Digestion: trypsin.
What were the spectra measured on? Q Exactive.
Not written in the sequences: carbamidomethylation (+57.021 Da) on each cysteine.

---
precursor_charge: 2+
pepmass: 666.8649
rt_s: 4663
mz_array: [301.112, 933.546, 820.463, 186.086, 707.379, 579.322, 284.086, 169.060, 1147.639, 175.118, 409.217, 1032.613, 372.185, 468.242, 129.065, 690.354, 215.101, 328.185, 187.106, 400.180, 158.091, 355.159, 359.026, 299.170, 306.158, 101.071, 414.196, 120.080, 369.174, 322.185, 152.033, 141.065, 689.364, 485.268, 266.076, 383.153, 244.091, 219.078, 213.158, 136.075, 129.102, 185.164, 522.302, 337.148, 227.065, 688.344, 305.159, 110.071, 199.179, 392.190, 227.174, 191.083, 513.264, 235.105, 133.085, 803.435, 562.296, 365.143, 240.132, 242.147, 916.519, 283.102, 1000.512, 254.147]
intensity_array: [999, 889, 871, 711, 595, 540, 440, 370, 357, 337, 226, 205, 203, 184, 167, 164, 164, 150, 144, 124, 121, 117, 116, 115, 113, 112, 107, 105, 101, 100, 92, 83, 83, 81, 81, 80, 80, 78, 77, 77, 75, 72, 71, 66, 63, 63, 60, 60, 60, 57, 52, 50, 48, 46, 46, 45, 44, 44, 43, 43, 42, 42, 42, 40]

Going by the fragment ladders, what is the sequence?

Given a precursor m/z of 666.8649 and a charge of 2+, the neutral mass equals 1331.715 Da.

Beginning at water plus a proton (19.018), read the y ions from the C-terminus:
y1 175.118: +156.100 = R
y2 322.185: +147.067 = F
y3 409.217: +87.032 = S
y4 522.302: +113.085 = L/I
y5 579.322: +57.020 = G
y6 707.379: +128.057 = Q
y7 820.463: +113.084 = L/I
y8 933.546: +113.083 = L/I
y9 1032.613: +99.067 = V
y10 1147.639: +115.026 = D
Remainder from the last y ion to MH+: 185.08 = a gap that fits A + N, or G + Q (order open)

b-ion ladder, read starting at the N-terminus, from a single proton (1.007):
b2 186.086: +185.079 = a gap that fits A + N, or G + Q (order open)
b3 301.112: +115.026 = D
b4 400.180: +99.068 = V
b5 513.264: +113.084 = L/I

Result: [185.079]DVLLQGLSFR, incomplete where a mass is shown. Any L could be I.

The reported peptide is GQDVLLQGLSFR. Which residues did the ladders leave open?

GQ weighs 185.080, for the gap of 185.079.
Its calculated mass is 1331.720 Da, and the precursor gives 1331.715.

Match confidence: almost certain, 99%
Peak annotations: y1 (175.118) | y2 (322.185) | y3 (409.217) | y4 (522.302) | y5 (579.322) | y6 (707.379) | y7 (820.463) | y8 (933.546) | y9 (1032.613) | y10 (1147.639) | b2 (186.086) | b3 (301.112) | b4 (400.180) | b5 (513.264) | y2-NH3 (305.159) | y3-NH3 (392.190) | y5-NH3 (562.296) | y6-H2O (689.364) | y6-NH3 (690.354) | y7-NH3 (803.435) | y8-NH3 (916.519) | b2-NH3 (169.060) | b3-H2O (283.102) | b3-NH3 (284.086) | b4-NH3 (383.153) | a2 (158.091) | a4 (372.185) | a5 (485.268) | VL-CO internal (185.164) | DV-CO internal (187.106) | LL-CO internal (199.179) | VL internal (213.158) | DV internal (215.101) | LL internal (227.174) | SF internal (235.105) | LQ internal (242.147) | QD internal (244.091) | LQG internal (299.170) | DVL internal (328.185) | imm(Q) (101.071) | imm(F) (120.080)